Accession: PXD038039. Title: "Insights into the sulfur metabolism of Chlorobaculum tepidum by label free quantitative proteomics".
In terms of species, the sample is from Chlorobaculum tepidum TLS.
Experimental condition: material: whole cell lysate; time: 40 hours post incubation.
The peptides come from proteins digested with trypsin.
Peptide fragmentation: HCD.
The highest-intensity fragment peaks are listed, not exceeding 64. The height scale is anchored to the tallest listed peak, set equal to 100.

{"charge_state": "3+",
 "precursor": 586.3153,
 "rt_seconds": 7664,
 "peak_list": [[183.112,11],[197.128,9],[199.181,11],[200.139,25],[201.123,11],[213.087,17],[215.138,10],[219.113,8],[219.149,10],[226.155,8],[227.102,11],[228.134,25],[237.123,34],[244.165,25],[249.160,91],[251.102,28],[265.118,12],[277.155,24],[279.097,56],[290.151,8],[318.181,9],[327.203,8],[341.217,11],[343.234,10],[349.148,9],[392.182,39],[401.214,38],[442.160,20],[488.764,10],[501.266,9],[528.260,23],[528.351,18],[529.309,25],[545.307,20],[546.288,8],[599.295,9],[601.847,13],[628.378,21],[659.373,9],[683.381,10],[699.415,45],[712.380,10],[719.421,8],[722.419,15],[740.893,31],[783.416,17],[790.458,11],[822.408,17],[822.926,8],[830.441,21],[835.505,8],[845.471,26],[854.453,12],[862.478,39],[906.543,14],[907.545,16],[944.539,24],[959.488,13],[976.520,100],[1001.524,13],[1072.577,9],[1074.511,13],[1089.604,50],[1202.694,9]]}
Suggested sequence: LYDYLINYAVKPER (99%)
Chemical formula: C83H125N19O23; Calculated mass: 1755.9196 Da; Share of listed intensity explained: 61%; From protein: Citrate lyase, subunit2 (CT1088, Q8KDG2); Precursor neutral mass: 1755.924 Da
Fragment matches:
200.139	int. IN-CO
226.155	int. KP
227.102	int. PE
228.134	int. IN
249.160	a2
251.102	int. YD-CO
277.155	b2
279.097	int. YD
341.217	int. LIN
349.148	int. NYA
392.182	b3
401.214	y3
442.160	int. YDY
488.764	y8^2
529.309	y4
545.307	y9^2
601.847	y10^2
628.378	y5
683.381	y11^2
699.415	y6
740.893	y12^2
862.478	y7
959.488	y8-NH3
976.520	y8
1072.577	y9-NH3
1089.604	y9
1202.694	y10